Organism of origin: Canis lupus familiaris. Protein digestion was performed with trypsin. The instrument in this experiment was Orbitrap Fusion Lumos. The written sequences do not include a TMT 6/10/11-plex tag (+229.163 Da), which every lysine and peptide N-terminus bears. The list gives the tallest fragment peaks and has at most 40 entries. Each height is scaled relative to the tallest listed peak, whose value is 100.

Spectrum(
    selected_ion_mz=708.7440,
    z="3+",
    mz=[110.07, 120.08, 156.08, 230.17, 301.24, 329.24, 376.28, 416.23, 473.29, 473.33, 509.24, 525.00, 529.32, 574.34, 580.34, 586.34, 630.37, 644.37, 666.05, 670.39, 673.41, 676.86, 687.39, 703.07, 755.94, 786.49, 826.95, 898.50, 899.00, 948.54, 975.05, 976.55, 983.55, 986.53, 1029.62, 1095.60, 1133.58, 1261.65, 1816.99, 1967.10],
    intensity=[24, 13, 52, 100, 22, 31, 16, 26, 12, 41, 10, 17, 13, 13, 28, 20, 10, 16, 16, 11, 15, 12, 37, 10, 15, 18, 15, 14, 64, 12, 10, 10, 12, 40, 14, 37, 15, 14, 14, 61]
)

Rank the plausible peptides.
#1 VSGTVISRPPGQENPK: 0.99

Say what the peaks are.
- 230.17: intact tag
- 473.33: y2
- 1095.60: y8
- 329.24: b1
- 301.24: a1
- 786.49: b6
- 376.28: y1
- 673.41: b5
- 1029.62: b8
- 898.50: y15(2+)
- 574.34: b4
- 473.29: b3
- 703.07: prec-NH3(3+)
- 509.24: PPGQE internal

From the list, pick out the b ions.
b1, b3, b4, b5, b6 and b8.

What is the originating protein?
Aspartate--tRNA ligase, mitochondrial (DARS2, A0A8C0M1N0), residues 116 to 131.